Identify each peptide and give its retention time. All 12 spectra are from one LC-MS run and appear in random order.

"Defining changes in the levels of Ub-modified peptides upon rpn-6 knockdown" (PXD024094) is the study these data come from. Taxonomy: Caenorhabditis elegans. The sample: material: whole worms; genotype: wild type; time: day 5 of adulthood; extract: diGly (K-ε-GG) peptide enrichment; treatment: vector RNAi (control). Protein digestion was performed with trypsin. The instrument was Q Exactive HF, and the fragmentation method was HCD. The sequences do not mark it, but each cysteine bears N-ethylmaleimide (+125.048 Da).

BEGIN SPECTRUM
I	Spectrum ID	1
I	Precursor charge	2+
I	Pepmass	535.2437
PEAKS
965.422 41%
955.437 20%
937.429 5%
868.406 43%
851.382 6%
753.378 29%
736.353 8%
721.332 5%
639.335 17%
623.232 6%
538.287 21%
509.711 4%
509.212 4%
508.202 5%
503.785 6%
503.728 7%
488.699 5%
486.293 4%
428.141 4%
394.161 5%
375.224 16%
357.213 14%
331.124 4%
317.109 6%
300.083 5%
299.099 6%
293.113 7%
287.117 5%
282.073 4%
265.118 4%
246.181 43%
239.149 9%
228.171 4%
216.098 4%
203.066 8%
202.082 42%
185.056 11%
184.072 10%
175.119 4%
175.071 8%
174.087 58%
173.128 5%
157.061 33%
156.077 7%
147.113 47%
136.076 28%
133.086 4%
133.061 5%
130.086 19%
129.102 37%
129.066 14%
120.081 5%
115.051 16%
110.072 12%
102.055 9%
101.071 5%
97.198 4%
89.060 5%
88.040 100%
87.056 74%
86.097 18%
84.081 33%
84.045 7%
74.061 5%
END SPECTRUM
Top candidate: NSDNTYEVK (prob. 0.99)
Ion assignments: imm. T = 74.061; imm. E-H2O = 84.045; imm. K-NH3 = 84.081; a1 = 87.056; imm. D = 88.040; imm. E = 102.055; y1-H2O = 129.102; y1-NH3 = 130.086; imm. Y = 136.076; y1 = 147.113; a2 = 174.087; SD-CO internal = 175.071; b2-H2O = 184.072; b2-NH3 = 185.056; b2 = 202.082; SD internal = 203.066; NT internal = 216.098; y2-H2O = 228.171; y2 = 246.181; TY internal = 265.118; YE internal = 293.113; b3-H2O = 299.099; b3-NH3 = 300.083; b3 = 317.109; DNT internal = 331.124; y3-H2O = 357.213; y3 = 375.224; TYE internal = 394.161; NTYE internal = 508.202; y4 = 538.287; y5 = 639.335; y6-NH3 = 736.353; y6 = 753.378; y7-NH3 = 851.382; y7 = 868.406; y8-H2O = 937.429; y8 = 955.437
Recorded at 22.4 min

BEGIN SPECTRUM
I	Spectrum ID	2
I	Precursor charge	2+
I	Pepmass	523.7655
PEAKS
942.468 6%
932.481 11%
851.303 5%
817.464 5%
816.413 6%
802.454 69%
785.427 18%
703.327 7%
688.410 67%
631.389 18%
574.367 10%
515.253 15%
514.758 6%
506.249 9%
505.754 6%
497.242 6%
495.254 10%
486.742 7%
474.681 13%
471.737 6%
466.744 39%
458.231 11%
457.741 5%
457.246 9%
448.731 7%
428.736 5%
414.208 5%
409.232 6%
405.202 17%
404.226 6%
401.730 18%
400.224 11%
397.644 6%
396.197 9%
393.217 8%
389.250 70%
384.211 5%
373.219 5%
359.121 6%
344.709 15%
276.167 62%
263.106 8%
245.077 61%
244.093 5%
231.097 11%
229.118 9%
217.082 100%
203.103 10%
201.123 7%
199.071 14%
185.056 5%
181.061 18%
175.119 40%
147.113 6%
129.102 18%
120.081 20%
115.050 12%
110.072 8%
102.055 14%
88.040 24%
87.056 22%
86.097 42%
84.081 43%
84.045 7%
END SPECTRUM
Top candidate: DENGK(gg)ITR (prob. 0.99)
Ion assignments: imm. E-H2O = 84.045; imm. L/I = 86.097; imm. N = 87.056; a1 = 88.040; imm. E = 102.055; y1 = 175.119; a2 = 217.082; EN internal = 244.093; b2 = 245.077; y2 = 276.167; y5++ = 344.709; b3 = 359.121; y3 = 389.250; y6-NH3++ = 393.217; y6++ = 401.730; NGK(gg) internal = 414.208; y7-H2O++ = 457.246; y7-NH3++ = 457.741; prec-H2O++ = 514.758; prec-NH3++ = 515.253; y4 = 631.389; y5 = 688.410; y6-NH3 = 785.427; y6 = 802.454
Recorded at 22.4 min

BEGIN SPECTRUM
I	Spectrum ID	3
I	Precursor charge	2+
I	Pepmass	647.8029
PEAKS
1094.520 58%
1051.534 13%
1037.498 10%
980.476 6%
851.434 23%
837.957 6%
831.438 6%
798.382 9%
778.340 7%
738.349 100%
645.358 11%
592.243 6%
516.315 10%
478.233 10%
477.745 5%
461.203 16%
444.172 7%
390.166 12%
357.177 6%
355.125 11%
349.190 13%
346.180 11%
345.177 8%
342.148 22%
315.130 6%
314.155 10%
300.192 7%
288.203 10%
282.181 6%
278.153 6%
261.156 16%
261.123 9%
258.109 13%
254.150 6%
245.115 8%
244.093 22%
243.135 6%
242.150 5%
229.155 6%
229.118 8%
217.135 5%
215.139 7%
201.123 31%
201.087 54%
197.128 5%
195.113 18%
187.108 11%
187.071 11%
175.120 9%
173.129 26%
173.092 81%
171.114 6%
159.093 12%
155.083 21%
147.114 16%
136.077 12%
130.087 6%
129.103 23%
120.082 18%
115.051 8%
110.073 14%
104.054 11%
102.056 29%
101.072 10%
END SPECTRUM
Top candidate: AEGGELPYEAMK (prob. 0.99)
Ion assignments: imm. E = 102.056; imm. M = 104.054; GG internal = 115.051; y1-H2O = 129.103; y1-NH3 = 130.087; imm. Y = 136.077; y1 = 147.114; a2 = 173.092; EG internal = 187.071; b2 = 201.087; EL-CO internal = 215.139; EL internal = 243.135; EGG internal = 244.093; b3 = 258.109; y2-NH3 = 261.123; y2 = 278.153; b4 = 315.130; y3 = 349.190; GGEL internal = 357.177; PYE internal = 390.166; b5 = 444.172; y4-NH3 = 461.203; y4 = 478.233; PYEAM internal = 592.243; y6 = 738.349; y7 = 851.434; y8 = 980.476; y9 = 1037.498; y10 = 1094.520
Recorded at 48.3 min

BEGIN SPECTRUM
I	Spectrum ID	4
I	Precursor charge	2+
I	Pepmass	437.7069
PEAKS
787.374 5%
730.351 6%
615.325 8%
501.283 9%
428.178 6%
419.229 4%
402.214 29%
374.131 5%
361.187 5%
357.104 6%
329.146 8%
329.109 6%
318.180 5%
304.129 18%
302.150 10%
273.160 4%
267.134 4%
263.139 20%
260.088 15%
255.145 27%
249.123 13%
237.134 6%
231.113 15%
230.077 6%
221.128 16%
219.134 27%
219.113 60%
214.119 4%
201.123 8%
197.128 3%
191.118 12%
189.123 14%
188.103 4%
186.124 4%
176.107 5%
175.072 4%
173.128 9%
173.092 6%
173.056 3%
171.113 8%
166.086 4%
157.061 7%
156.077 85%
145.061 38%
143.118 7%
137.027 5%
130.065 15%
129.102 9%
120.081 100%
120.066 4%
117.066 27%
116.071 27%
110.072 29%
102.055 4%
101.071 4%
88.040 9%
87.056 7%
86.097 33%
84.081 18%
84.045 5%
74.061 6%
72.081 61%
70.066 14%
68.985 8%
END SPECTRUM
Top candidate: SGDNVFVH (prob. 0.99)
Ion assignments: imm. V = 72.081; imm. N = 87.056; imm. D = 88.040; imm. H = 110.072; a2 = 117.066; imm. F = 120.081; b2 = 145.061; y1 = 156.077; GD internal = 173.056; NV-CO internal = 186.124; NV internal = 214.119; DN internal = 230.077; y2-H2O = 237.134; y2 = 255.145; b3 = 260.088; DNV internal = 329.146; b4-NH3 = 357.104; NVF internal = 361.187; b4 = 374.131; y3 = 402.214; y4 = 501.283; y5 = 615.325; y6 = 730.351; y7 = 787.374
Recorded at 36.9 min

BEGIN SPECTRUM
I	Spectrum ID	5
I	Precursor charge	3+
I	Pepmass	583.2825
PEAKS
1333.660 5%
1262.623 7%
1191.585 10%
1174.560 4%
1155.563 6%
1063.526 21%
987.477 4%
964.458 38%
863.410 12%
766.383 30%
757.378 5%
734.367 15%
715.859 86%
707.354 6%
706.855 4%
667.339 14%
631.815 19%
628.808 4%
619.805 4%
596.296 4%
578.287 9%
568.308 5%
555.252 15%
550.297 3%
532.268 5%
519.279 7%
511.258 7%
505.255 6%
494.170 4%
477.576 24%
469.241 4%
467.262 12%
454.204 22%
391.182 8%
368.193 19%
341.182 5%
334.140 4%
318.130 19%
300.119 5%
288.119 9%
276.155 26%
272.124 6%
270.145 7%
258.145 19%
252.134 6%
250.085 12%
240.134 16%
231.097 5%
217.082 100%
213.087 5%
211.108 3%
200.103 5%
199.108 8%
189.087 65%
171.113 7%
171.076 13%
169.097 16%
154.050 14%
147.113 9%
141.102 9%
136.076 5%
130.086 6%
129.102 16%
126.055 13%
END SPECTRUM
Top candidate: SETPAAQVTESQKDEK (prob. 0.99)
Ion assignments: y1-H2O = 129.102; y1-NH3 = 130.086; PA-CO internal = 141.102; y1 = 147.113; PA internal = 169.097; TP-CO internal = 171.113; a2 = 189.087; TP internal = 199.108; AQ internal = 200.103; ET-H2O internal = 213.087; b2 = 217.082; ET internal = 231.097; PAA internal = 240.134; TPA-H2O internal = 252.134; y2-H2O = 258.145; TPA internal = 270.145; y2 = 276.155; b3-H2O = 300.119; b3 = 318.130; TPAA internal = 341.182; PAAQ internal = 368.193; y3 = 391.182; PAAQV internal = 467.262; y13+++ = 477.576; y14+++ = 511.258; y4 = 519.279; y9++ = 532.268; PAAQVT internal = 568.308; y10++ = 596.296; y11++ = 631.815; y12++ = 667.339; y13-H2O++ = 706.855; y13-H2O++ isotope = 707.354; y13++ = 715.859; y6 = 734.367; y14-H2O++ = 757.378; y14++ = 766.383; y7 = 863.410; y8 = 964.458; y9 = 1063.526; y10-NH3 = 1174.560; y10 = 1191.585; y11 = 1262.623; y12 = 1333.660
Recorded at 25.8 min

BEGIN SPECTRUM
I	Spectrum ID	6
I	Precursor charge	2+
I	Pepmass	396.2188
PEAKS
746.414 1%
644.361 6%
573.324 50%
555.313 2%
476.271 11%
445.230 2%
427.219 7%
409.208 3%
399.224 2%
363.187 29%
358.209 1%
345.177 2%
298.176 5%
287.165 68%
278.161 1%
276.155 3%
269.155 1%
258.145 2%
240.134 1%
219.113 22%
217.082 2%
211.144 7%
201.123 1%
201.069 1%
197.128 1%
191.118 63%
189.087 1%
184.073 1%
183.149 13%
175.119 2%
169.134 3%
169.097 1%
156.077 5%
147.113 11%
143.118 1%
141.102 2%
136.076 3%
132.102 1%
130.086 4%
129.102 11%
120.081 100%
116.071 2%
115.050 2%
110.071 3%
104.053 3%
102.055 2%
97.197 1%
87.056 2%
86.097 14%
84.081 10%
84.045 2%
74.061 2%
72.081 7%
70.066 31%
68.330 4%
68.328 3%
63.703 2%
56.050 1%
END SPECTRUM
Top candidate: FAPISEK (prob. 0.99)
Ion assignments: imm. P = 70.066; imm. E-H2O = 84.045; imm. K-NH3 = 84.081; imm. L/I = 86.097; imm. E = 102.055; imm. F = 120.081; y1-H2O = 129.102; y1-NH3 = 130.086; AP-CO internal = 141.102; y1 = 147.113; AP internal = 169.097; PI-CO internal = 183.149; SE-CO internal = 189.087; a2 = 191.118; IS internal = 201.123; PI internal = 211.144; SE internal = 217.082; b2 = 219.113; y2-H2O = 258.145; y2 = 276.155; y5-H2O++ = 278.161; y5++ = 287.165; PIS internal = 298.176; y3-H2O = 345.177; y3 = 363.187; PISE internal = 427.219; y4 = 476.271; y5-H2O = 555.313; y5 = 573.324; y6 = 644.361
Recorded at 35.1 min

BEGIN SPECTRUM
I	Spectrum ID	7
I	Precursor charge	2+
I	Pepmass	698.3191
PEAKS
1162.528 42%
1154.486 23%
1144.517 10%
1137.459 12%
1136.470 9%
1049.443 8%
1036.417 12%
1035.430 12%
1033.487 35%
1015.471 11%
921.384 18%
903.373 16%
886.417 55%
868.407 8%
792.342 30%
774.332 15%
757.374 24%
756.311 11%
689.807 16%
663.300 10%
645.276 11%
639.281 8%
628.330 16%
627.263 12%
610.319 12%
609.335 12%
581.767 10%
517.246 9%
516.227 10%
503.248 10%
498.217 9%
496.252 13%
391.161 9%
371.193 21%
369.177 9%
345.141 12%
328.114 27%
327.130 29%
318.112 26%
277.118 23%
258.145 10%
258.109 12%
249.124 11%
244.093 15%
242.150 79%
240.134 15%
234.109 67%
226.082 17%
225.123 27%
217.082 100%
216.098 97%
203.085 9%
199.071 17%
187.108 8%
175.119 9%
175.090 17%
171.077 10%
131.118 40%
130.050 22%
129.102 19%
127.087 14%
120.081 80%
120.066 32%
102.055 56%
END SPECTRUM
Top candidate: IQEKEEEFENT (prob. 0.90); alternatively LQEKEEEFENT (prob. 0.10)
Ion assignments (first sequence): y1-H2O = 102.055; y1 = 120.066; imm. F = 120.081; y2-H2O = 216.098; y2-NH3 = 217.082; b2-NH3 = 225.123; EN-H2O internal = 226.082; y2 = 234.109; EK-H2O internal = 240.134; b2 = 242.150; EN internal = 244.093; EF-CO internal = 249.124; QE internal = 258.109; EK internal = 258.145; EF internal = 277.118; y3-H2O = 345.141; b3 = 371.193; FEN internal = 391.161; EKEE internal = 516.227; b8++ = 517.246; b9++ = 581.767; b5-H2O = 610.319; b5 = 628.330; prec-NH3++ = 689.807; b6 = 757.374; b7-H2O = 868.407; b7 = 886.417; b8-H2O = 1015.471; b8 = 1033.487; y9-H2O = 1136.470; y9-NH3 = 1137.459; b9-H2O = 1144.517; y9 = 1154.486; b9 = 1162.528
Recorded at 32.0 min

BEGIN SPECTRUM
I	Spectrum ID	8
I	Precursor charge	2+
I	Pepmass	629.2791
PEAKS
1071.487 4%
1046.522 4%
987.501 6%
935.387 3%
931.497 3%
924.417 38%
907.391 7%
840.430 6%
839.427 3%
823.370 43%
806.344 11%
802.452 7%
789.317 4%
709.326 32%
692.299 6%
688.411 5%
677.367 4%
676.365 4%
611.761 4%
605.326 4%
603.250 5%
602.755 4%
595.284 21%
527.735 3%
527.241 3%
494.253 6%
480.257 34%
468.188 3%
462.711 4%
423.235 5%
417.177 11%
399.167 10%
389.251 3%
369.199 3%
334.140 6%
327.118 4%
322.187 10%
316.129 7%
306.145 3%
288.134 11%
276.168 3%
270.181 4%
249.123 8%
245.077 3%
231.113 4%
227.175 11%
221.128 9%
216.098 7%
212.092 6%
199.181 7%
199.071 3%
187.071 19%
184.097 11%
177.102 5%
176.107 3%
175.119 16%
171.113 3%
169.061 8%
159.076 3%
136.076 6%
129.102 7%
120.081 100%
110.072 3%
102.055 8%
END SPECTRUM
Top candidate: EGFTNNDGTFR (prob. 0.99)
Ion assignments: a1 = 102.055; imm. F = 120.081; a2 = 159.076; b2-H2O = 169.061; y1 = 175.119; b2 = 187.071; TN internal = 216.098; FT-CO internal = 221.128; FT-H2O internal = 231.113; FT internal = 249.123; a3 = 306.145; b3-H2O = 316.129; y2 = 322.187; b3 = 334.140; b4-H2O = 417.177; y3 = 423.235; y8++ = 462.711; y4 = 480.257; y9-H2O++ = 527.241; y9-NH3++ = 527.735; y5 = 595.284; y6-NH3 = 692.299; y6 = 709.326; y7-NH3 = 806.344; y7 = 823.370; y8-NH3 = 907.391; y8 = 924.417; y9 = 1071.487
Recorded at 39.4 min

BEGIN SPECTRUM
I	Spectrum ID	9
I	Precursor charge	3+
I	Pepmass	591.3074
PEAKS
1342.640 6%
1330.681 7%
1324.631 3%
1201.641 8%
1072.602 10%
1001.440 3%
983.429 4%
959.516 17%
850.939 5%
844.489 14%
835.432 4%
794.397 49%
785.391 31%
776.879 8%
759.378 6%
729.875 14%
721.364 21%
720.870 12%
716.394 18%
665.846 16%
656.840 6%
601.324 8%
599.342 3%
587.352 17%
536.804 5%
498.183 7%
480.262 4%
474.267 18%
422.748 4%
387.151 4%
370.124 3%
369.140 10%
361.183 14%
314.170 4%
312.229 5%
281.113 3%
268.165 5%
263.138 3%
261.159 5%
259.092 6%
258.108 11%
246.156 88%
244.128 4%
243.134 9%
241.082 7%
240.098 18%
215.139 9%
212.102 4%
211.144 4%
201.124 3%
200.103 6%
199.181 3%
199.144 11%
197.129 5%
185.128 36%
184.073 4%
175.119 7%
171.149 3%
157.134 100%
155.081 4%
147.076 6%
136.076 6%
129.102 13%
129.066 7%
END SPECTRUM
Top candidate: ALEQEELDKELLDAR (prob. 0.99)
Ion assignments: a2 = 157.134; y1 = 175.119; b2 = 185.128; LE-CO internal = 215.139; EQ-H2O internal = 240.098; EE-H2O internal = 241.082; LE internal = 243.134; DK internal = 244.128; y2 = 246.156; EQ internal = 258.108; EE internal = 259.092; b3 = 314.170; y3 = 361.183; EQE-H2O internal = 369.140; EQE internal = 387.151; y7++ = 422.748; y4 = 474.267; y8++ = 480.262; y9++ = 536.804; y5 = 587.352; y10++ = 601.324; y11-H2O++ = 656.840; y11++ = 665.846; y6 = 716.394; y12-H2O++ = 720.870; y12-NH3++ = 721.364; y12++ = 729.875; y13-H2O++ = 785.391; y13++ = 794.397; y7 = 844.489; y14++ = 850.939; y8 = 959.516; y9 = 1072.602; y10 = 1201.641; y11 = 1330.681
Recorded at 59.4 min

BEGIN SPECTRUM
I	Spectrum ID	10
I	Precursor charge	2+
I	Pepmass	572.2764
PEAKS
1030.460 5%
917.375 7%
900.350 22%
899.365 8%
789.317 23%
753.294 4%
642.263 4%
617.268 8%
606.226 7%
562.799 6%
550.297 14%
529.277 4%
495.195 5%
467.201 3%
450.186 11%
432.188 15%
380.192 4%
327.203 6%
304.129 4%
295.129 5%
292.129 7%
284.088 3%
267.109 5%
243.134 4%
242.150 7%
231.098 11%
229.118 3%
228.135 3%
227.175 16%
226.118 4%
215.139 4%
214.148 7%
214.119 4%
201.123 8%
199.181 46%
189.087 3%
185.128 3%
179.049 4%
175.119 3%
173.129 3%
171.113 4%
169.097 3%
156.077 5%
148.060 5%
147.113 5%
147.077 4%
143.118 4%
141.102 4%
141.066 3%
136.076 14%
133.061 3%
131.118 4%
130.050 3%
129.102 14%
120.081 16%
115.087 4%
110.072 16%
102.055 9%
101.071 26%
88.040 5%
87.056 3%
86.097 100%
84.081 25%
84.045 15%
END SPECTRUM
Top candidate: ILQGDGQHFE (prob. 0.99)
Ion assignments: imm. E-H2O = 84.045; imm. L/I = 86.097; imm. D = 88.040; imm. Q = 101.071; imm. E = 102.055; imm. H = 110.072; imm. F = 120.081; y1-H2O = 130.050; y1 = 148.060; a2 = 199.181; b2 = 227.175; LQ internal = 242.150; y2 = 295.129; y3 = 432.188; y8-H2O++ = 450.186; y5 = 617.268; y7 = 789.317; y8-H2O = 899.365; y8-NH3 = 900.350; y8 = 917.375; y9 = 1030.460
Recorded at 37.9 min

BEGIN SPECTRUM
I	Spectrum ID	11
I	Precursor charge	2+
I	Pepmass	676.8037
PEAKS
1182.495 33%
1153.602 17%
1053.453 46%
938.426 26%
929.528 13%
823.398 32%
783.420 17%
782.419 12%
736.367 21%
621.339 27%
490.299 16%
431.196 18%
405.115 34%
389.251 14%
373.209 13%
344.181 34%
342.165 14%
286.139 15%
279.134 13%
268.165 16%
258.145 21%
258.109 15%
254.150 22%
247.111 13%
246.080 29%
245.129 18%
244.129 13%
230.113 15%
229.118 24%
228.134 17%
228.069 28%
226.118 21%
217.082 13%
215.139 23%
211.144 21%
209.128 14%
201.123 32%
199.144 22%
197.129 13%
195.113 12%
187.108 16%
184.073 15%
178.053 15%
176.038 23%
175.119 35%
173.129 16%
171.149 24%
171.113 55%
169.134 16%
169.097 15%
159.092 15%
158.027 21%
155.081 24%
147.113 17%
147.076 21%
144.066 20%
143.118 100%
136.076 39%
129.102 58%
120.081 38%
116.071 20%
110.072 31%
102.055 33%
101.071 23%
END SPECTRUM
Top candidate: GLEDDSDMTLTR (prob. 0.99)
Ion assignments: imm. E = 102.055; a2 = 143.118; b2 = 171.113; y1 = 175.119; y3 = 389.251; y4 = 490.299; y5 = 621.339; y6 = 736.367; y7 = 823.398; y8 = 938.426; y9 = 1053.453; y10 = 1182.495
Recorded at 46.4 min

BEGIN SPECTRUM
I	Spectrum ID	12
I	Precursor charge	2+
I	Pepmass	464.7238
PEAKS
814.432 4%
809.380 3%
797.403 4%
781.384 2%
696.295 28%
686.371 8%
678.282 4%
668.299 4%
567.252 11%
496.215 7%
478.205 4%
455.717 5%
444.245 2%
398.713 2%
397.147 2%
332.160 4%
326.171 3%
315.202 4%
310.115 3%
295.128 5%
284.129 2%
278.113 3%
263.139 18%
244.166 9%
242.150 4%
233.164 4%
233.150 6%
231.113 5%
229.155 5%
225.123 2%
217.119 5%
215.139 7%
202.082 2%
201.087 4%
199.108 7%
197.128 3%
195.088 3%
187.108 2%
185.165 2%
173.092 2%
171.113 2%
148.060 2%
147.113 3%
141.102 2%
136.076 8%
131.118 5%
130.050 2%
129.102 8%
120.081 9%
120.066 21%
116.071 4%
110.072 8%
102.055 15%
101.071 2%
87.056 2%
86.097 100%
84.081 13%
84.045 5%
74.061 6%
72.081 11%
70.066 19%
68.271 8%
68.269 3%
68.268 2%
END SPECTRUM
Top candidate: HGDSVAELT (prob. 0.99)
Ion assignments: imm. V = 72.081; imm. T = 74.061; imm. E-H2O = 84.045; imm. L/I = 86.097; y1-H2O = 102.055; imm. H = 110.072; y1 = 120.066; VA internal = 171.113; AE-CO internal = 173.092; SV internal = 187.108; b2 = 195.088; AE internal = 201.087; y2-H2O = 215.139; y2 = 233.150; b6++ = 284.129; b3 = 310.115; b4 = 397.147; prec-H2O++ = 455.717; b5-H2O = 478.205; b5 = 496.215; b6 = 567.252; a7 = 668.299; b7-H2O = 678.282; b7 = 696.295; a8 = 781.384; b8 = 809.380
Recorded at 35.4 min